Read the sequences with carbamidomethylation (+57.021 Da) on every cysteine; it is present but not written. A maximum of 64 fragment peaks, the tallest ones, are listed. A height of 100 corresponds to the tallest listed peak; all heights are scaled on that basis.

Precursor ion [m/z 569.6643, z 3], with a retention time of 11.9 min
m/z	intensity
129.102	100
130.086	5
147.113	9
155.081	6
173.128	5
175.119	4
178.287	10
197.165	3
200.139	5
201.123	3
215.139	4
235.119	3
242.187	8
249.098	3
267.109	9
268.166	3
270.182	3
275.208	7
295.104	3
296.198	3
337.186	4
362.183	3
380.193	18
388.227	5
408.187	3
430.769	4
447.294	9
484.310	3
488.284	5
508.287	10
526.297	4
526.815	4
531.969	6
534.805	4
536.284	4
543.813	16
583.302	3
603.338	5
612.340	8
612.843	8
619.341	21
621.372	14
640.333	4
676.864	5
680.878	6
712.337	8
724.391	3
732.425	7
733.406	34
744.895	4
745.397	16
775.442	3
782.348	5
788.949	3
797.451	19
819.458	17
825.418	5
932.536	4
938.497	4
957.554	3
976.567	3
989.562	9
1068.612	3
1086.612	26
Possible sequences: {"IKIEHPGLSIGDTAKK": "99%"}
Modified residues: none; Precursor mass error: -0.9 ppm; Share of listed intensity explained: 79%; Bond coverage: 13 of 15; Protein match: High mobility group protein B2 (Hmgb2, P30681); Residues: 113-128; Species: Mus musculus; Residues whose order the peaks leave open: G11-D12, T13-A14
Fragment matches:
129.102	100	y1-H2O
130.086	5	y1-NH3
147.113	9	y1
155.081	6	internal PG
173.128	5	internal LS-CO
175.119	4	?
178.287	10	?
197.165	3	?
200.139	5	internal AK
201.123	3	internal LS
215.139	4	?
235.119	3	internal HP
242.187	8	b2
249.098	3	internal EH-H2O
267.109	9	internal EH
268.166	3	internal PGL
270.182	3	?
275.208	7	y2
295.104	3	?
296.198	3	?
337.186	4	?
362.183	3	internal IEH-H2O
380.193	18	internal IEH
388.227	5	b7²⁺
408.187	3	?
430.769	4	?
447.294	9	y4
484.310	3	b4
488.284	5	b9²⁺
508.287	10	internal KIEH
526.297	4	?
526.815	4	?
531.969	6	y15³⁺
534.805	4	y11-H2O²⁺
536.284	4	?
543.813	16	y11²⁺
583.302	3	?
603.338	5	y12-H2O²⁺
612.340	8	y12²⁺
612.843	8	y12²⁺+i
619.341	21	y6
621.372	14	b5
640.333	4	?
676.864	5	y13²⁺
680.878	6	?
712.337	8	?
724.391	3	y14-H2O²⁺
732.425	7	y7
733.406	34	y14²⁺
744.895	4	?
745.397	16	?
775.442	3	b7
782.348	5	?
788.949	3	?
797.451	19	y15²⁺
819.458	17	y8
825.418	5	?
932.536	4	y9
938.497	4	?
957.554	3	b9-H2O
976.567	3	?
989.562	9	y10
1068.612	3	y11-H2O
1086.612	26	y11

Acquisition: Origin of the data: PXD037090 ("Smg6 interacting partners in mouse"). Sample species: Mus musculus. Sample conditions: material: chromatoid body from testis; genotype: control (Smg6 floxed, Ngn3-Cre negative); extract: DDX4 immunoprecipitation (chromatoid body isolation). Proteolysis: trypsin. Precursors were fragmented using HCD; instrument: LTQ Orbitrap Elite.